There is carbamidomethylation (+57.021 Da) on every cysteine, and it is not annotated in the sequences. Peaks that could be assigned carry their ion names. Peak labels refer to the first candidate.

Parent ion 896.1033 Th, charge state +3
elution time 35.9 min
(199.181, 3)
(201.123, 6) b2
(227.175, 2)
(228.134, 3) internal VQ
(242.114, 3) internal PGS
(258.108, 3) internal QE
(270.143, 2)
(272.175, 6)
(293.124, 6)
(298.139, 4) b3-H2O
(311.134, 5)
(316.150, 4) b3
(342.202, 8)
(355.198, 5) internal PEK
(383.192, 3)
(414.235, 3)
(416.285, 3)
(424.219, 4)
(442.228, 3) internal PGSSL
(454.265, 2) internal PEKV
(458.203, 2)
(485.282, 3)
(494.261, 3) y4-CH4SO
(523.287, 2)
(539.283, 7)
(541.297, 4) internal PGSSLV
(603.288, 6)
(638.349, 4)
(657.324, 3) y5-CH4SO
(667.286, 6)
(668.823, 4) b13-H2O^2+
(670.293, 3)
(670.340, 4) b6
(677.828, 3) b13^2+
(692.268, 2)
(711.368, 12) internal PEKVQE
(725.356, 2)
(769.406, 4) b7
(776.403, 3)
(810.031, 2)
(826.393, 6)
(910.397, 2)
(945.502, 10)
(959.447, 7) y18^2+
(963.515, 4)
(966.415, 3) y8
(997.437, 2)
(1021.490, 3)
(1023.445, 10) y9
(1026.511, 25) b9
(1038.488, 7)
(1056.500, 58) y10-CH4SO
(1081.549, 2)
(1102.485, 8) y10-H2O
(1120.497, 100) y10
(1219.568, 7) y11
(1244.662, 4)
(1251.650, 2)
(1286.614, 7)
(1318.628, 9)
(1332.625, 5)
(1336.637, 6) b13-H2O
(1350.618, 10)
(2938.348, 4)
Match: VTDPEKVQEPGSSLVPGGTSYM(+15.99)TYK - probable, 90%
Mods: oxidation on M22; Formula: C117H184N28O42S; Monoisotopic mass: 2685.2844 Da; Mass error: +1.4 ppm; Share of listed intensity explained: 64%; Bonds covered: 10 of 24; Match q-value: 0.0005; Source protein: PX domain-containing protein (LOC112278898, A0A2K1L4A0); Order taken from the database: V1-T2, P4-K6, Q8-E9, P10-S13, G18-K25

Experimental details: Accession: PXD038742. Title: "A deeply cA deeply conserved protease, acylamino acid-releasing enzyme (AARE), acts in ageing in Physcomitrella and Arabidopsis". Conditions of this sample: organism: Physcomitrella patens. The protease used was trypsin. Mass spectrometer used: Q Exactive.